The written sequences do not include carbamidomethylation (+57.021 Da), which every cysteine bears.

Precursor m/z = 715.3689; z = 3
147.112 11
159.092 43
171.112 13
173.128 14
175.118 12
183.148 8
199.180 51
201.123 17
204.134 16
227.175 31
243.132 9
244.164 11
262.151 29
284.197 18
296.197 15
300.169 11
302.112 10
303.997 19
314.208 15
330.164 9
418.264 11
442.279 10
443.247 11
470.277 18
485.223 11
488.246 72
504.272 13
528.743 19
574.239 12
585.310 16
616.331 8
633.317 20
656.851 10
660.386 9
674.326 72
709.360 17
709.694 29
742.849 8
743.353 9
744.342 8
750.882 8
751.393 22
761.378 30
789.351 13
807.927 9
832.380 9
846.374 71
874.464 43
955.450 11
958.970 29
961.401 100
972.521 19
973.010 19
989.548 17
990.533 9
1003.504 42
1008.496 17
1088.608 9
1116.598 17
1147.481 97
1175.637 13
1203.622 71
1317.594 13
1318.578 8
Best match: KVCIN(+0.98)SEHSVDTLLETLGK
How sure: good
Close rivals: nothing close
Modified residues: deamidation on N5
Calculated monoisotopic mass: 2143.0831 Da
Precursor mass error: +0.8 ppm
Bond coverage: 10 of 18
Protein's organism: Bos taurus
Annotated peaks: y_1+ 147.112 | y_4-NH3++ 201.123 | y_2+ 204.134 | y_4+ 418.264 | b_8++ 485.223 | b_9++ 528.743 | y_12++ 656.851 | y_6+ 660.386 | prec-H2O+++ 709.360 | prec-NH3+++ 709.694 | b_13++ 742.849 | b_13++ 13C 743.353 | b_7+ 832.380 | y_17++ 958.970 | y_9-NH3+ 972.521 | y_9+ 989.548 | y_18++ 1008.496 | y_10+ 1088.608 | y_11+ 1175.637

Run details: The sample was taken from Bos taurus. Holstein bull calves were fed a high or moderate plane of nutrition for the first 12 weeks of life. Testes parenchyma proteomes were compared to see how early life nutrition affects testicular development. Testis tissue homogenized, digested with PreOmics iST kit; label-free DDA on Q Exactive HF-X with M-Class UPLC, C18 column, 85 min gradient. Sample conditions: material: testes parenchyma. Enzymatic digestion was performed using trypsin. Note that fragmentation was by HCD.